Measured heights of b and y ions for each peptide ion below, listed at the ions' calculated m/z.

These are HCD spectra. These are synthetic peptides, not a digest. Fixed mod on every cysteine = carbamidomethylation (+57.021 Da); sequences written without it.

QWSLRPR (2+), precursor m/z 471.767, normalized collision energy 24
peak 175.119 I=36.0 = y1
peak 272.172 I=73.0 = y2
peak 314.698 I=13.0 = y5²⁺
peak 315.145 I=29.0 = b2
peak 384.711 I=9.0 = b6²⁺
peak 402.177 I=9.0 = b3
peak 407.738 I=57.0 = y6²⁺
peak 428.273 I=13.0 = y3
peak 541.357 I=17.0 = y4
peak 628.389 I=100.0 = y5
peak 671.362 I=29.0 = b5
peak 768.415 I=33.0 = b6
peak 814.468 I=36.0 = y6

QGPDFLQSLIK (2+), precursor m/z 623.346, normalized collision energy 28
peak 147.113 I=48.0 = y1
peak 186.087 I=16.0 = b2
peak 260.197 I=28.0 = y2
peak 373.281 I=8.0 = y3
peak 460.313 I=44.0 = y4
peak 530.805 I=88.0 = y9²⁺
peak 559.316 I=12.0 = y10²⁺
peak 588.372 I=72.0 = y5
peak 701.456 I=100.0 = y6
peak 848.524 I=48.0 = y7
peak 963.551 I=16.0 = y8
peak 1060.604 I=32.0 = y9
peak 1117.625 I=12.0 = y10

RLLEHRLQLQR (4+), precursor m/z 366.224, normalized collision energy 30
peak 175.119 I=22.0 = y1
peak 269.165 I=9.0 = b6³⁺
peak 270.192 I=66.0 = b2
peak 303.178 I=31.0 = y2
peak 317.526 I=29.0 = y7³⁺
peak 325.193 I=5.0 = b5²⁺
peak 349.545 I=10.0 = b8³⁺
peak 360.540 I=2.0 = y8³⁺
peak 383.277 I=53.0 = b3
peak 387.240 I=2.0 = b9³⁺
peak 403.243 I=20.0 = b6²⁺
peak 407.256 I=40.0 = y6²⁺
peak 416.262 I=21.0 = y3
peak 435.930 I=2.0 = y10³⁺
peak 459.785 I=8.0 = b7²⁺
peak 475.786 I=100.0 = y7²⁺
peak 512.319 I=24.0 = b4
peak 523.815 I=18.0 = b8²⁺
peak 540.307 I=39.0 = y8²⁺
peak 544.320 I=8.0 = y4
peak 580.357 I=2.0 = b9²⁺
peak 596.849 I=5.0 = y9²⁺
peak 649.378 I=3.0 = b5
peak 653.391 I=4.0 = y10²⁺
peak 657.404 I=13.0 = y5

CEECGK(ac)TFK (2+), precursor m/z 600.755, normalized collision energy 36
peak 147.113 I=52.0 = y1
peak 290.081 I=94.0 = b2
peak 294.181 I=56.0 = y2
peak 391.697 I=7.0 = y6²⁺
peak 395.229 I=83.0 = y3
peak 419.123 I=39.0 = b3
peak 454.168 I=3.0 = b7²⁺
peak 565.334 I=22.0 = y4
peak 579.154 I=4.0 = b4
peak 622.356 I=94.0 = y5
peak 636.175 I=3.0 = b5
peak 782.387 I=88.0 = y6
peak 911.429 I=100.0 = y7
peak 1040.472 I=26.0 = y8

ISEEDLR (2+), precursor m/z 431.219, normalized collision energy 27
peak 175.119 I=4.0 = y1
peak 201.123 I=12.0 = b2
peak 288.203 I=30.0 = y2
peak 374.677 I=1.0 = y6²⁺
peak 403.230 I=5.0 = y3
peak 532.273 I=12.0 = y4
peak 661.315 I=40.0 = y5
peak 748.347 I=100.0 = y6

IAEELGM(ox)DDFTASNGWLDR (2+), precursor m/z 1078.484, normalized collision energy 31
peak 175.119 I=65.6 = y1
peak 185.128 I=63.9 = b2
peak 290.146 I=34.4 = y2
peak 314.171 I=45.9 = b3
peak 403.230 I=47.5 = y3
peak 443.214 I=86.9 = b4
peak 556.298 I=11.5 = b5
peak 589.309 I=21.3 = y4
peak 646.331 I=45.9 = y5
peak 760.374 I=34.4 = y6
peak 847.406 I=86.9 = y7
peak 857.380 I=9.8 = y15²⁺
peak 918.443 I=96.7 = y8
peak 1019.490 I=100.0 = y9
peak 1166.559 I=80.3 = y10
peak 1281.586 I=54.1 = y11
peak 1396.613 I=65.6 = y12
peak 1543.648 I=16.4 = y13
peak 1600.670 I=52.4 = y14
peak 1713.754 I=16.4 = y15

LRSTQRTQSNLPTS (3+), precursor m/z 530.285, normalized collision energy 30
peak 106.050 I=7.0 = y1
peak 207.098 I=2.0 = y2
peak 304.150 I=16.0 = y3
peak 486.273 I=3.0 = b8²⁺
peak 529.789 I=9.0 = b9²⁺
peak 586.810 I=49.0 = b10²⁺
peak 643.352 I=100.0 = b11²⁺
peak 742.402 I=18.0 = b13²⁺

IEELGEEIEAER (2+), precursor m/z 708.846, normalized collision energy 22
peak 175.119 I=7.0 = y1
peak 243.134 I=62.0 = b2
peak 304.162 I=6.0 = y2
peak 372.177 I=65.0 = b3
peak 375.199 I=14.0 = y3
peak 485.261 I=29.0 = b4
peak 504.241 I=24.0 = y4
peak 523.262 I=3.0 = y9²⁺
peak 542.282 I=8.0 = b5
peak 587.783 I=23.0 = y10²⁺
peak 617.325 I=24.0 = y5
peak 652.304 I=10.0 = y11²⁺
peak 671.325 I=12.0 = b6
peak 746.368 I=28.0 = y6
peak 800.367 I=11.0 = b7
peak 875.411 I=21.0 = y7
peak 913.451 I=8.0 = b8
peak 932.432 I=100.0 = y8
peak 1042.494 I=6.0 = b9
peak 1045.516 I=39.0 = y9
peak 1113.531 I=2.0 = b10
peak 1174.559 I=50.0 = y10
peak 1242.574 I=3.0 = b11
peak 1303.601 I=6.0 = y11

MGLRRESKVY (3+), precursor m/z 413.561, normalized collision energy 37
peak 182.081 I=38.0 = y1
peak 189.069 I=4.0 = b2
peak 281.150 I=3.0 = y2
peak 307.681 I=4.0 = b5²⁺
peak 372.203 I=8.0 = b6²⁺
peak 415.719 I=11.0 = b7²⁺
peak 458.254 I=3.0 = b4
peak 479.766 I=100.0 = b8²⁺
peak 529.300 I=4.0 = b9²⁺
peak 554.317 I=4.0 = y9²⁺
peak 830.430 I=4.0 = b7
peak 958.525 I=2.0 = b8